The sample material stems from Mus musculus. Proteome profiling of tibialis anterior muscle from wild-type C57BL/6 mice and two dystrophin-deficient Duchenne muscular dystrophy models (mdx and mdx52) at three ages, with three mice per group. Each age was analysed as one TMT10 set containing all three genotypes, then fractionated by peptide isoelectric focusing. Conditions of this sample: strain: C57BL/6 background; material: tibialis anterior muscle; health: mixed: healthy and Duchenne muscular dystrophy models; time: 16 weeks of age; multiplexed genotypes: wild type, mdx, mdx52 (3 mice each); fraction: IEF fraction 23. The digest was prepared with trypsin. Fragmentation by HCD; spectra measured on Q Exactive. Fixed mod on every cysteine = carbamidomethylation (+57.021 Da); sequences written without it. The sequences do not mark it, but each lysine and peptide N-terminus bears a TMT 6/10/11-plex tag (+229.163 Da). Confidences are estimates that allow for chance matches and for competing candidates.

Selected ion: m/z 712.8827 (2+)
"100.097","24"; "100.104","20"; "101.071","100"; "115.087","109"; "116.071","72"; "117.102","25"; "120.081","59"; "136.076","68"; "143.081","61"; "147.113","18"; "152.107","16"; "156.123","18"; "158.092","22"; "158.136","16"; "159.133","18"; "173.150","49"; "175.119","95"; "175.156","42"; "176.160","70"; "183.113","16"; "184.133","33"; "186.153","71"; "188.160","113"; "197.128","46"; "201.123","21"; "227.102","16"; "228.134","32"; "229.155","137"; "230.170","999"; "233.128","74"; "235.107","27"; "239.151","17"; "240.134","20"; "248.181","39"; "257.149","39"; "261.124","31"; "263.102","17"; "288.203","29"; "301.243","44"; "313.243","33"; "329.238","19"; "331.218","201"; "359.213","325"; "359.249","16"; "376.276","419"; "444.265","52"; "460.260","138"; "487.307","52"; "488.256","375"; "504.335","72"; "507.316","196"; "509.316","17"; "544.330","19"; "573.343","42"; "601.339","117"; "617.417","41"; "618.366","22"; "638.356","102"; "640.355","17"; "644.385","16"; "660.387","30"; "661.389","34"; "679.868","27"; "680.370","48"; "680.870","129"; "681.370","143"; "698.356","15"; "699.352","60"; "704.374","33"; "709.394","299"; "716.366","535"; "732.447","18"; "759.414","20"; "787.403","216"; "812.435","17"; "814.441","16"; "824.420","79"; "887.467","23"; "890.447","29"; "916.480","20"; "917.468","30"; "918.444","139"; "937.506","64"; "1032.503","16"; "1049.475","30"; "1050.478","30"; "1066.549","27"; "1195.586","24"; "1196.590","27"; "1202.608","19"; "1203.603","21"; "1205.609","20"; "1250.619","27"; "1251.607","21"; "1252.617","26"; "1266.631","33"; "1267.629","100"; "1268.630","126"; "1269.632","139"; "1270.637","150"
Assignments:
376.276 y1
507.316 y2
638.356 y3
709.394 y4
824.420 y5
937.506 y6
1066.549 y7
359.213 b1
488.256 b2
601.339 b3
716.366 b4
787.403 b5
918.444 b6
1049.475 b7
359.249 y1-NH3
698.356 b4-H2O
331.218 a1
460.260 a2
573.343 a3
890.447 a6
230.170 cleaved tag
1050.478 b7+i
Plausible peptides:
1. EELDAMMK (near certain, 99%)
Chemical formula: C55[13C]8H107N11[15N]2O19S2
Calculated monoisotopic mass: 1423.7457 Da
Mass error: +3.6 ppm
Share of listed intensity explained: 56%
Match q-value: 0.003
Order taken from the database: none